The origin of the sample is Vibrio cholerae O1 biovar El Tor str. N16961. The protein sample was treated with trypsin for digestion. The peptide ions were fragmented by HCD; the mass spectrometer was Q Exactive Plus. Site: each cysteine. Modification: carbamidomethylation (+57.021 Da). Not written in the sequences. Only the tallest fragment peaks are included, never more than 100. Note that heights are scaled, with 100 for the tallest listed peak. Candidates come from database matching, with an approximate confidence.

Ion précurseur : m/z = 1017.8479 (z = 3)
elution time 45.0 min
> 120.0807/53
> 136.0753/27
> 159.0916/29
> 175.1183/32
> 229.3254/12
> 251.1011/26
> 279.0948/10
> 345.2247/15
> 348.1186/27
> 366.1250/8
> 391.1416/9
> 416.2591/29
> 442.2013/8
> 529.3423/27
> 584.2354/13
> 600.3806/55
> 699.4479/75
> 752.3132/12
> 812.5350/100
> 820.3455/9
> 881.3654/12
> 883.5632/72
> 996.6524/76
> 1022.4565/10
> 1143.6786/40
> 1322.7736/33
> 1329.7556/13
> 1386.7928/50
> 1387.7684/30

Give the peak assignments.
812.5350 → y8
996.6524 → y10
699.4479 → y7
883.5632 → y9
600.3806 → y6
120.0807 → Imm-F
1386.7928 → y13
1143.6786 → y11
175.1183 → y1
416.2591 → y4
159.0916 → Imm-W
348.1186 → b3-H2O
136.0753 → Imm-Y
529.3423 → y5
251.1011 → a2
345.2247 → y3
584.2354 → b5
1329.7556 → y12
881.3654 → b8-H2O
279.0948 → b2
391.1416 → int. GWM(+15.99)
366.1250 → b3

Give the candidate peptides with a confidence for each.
{"DYSFAESVVYGFGSGVGWM(+15.99)LAIVALAGIR": "firm, 99%"}

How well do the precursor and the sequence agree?
Computed m/z 1017.8477, giving +0.2 ppm error.

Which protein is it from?
Na(+)-translocating NADH-quinone reductase subunit E (nqrE, Q9X4Q7), residues 133 to 161.

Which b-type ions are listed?
b2, b3 and b5.